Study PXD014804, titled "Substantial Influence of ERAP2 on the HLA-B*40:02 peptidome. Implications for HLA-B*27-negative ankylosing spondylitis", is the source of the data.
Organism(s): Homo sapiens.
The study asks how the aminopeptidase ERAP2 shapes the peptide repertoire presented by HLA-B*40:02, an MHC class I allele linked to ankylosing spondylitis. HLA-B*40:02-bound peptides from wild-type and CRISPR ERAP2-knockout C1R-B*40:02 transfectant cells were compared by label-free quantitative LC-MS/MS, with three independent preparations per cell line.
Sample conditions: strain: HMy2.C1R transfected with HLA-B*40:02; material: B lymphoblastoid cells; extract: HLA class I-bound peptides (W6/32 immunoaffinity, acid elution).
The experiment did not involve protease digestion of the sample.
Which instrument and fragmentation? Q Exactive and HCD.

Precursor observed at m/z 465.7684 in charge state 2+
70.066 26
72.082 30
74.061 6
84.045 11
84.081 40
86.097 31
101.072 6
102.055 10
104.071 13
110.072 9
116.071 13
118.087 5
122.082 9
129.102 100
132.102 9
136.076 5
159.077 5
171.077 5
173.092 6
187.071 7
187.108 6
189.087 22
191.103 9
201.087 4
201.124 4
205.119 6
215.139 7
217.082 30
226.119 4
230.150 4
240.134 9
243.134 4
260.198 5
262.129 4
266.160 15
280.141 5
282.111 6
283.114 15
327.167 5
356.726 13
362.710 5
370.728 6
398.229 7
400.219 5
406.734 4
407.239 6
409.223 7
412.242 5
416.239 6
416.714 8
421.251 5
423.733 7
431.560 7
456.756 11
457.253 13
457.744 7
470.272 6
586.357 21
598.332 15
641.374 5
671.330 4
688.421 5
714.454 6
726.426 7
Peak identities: 132.102 = y1 +L | 260.198 = y2 +K | 586.357 = y5 +PQT | 714.454 = y6 +K | 217.082 = b2 +SE | 671.330 = b6 | 400.219 = b7^2 +K | 327.167 = b3-H2O | 189.087 = a2 | 457.253 = parent-NH3^2 | 70.066 = imm(P) | 74.061 = imm(T) | 84.045 = imm(E-H2O) | 84.081 = imm(K-NH3) | 86.097 = imm(L/I) | 101.072 = imm(Q) | 102.055 = imm(E)
Putative peptide: SEKPQTKL (probable, 90%)
Modifications: none | Theoretical neutral mass: 929.5182 Da | Precursor error: +4.3 ppm | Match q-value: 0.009 | Stretches of unproven order: S1-E2, P4-T6